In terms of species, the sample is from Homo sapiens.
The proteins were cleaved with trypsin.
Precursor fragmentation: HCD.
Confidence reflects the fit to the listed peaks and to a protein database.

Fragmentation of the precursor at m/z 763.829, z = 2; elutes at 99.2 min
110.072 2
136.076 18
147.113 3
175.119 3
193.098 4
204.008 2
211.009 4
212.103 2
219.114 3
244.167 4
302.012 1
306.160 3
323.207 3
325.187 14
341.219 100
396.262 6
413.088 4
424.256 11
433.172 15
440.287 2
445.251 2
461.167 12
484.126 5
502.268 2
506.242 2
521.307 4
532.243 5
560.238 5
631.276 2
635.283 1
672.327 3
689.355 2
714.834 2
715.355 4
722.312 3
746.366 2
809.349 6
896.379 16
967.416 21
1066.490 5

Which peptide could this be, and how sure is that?
(-17.03)-QEGYVASSSEAEMR
Certainty: 99%

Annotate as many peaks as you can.
y1 = 175.119; y2 = 306.160; y4 = 506.242; y5 = 635.283; y6 = 722.312; y7 = 809.349; y8 = 896.379; y9 = 967.416; y10 = 1066.490; b4 = 461.167; b5 = 560.238; b6 = 631.276; a4 = 433.172; a5 = 532.243; imm(Y) = 136.076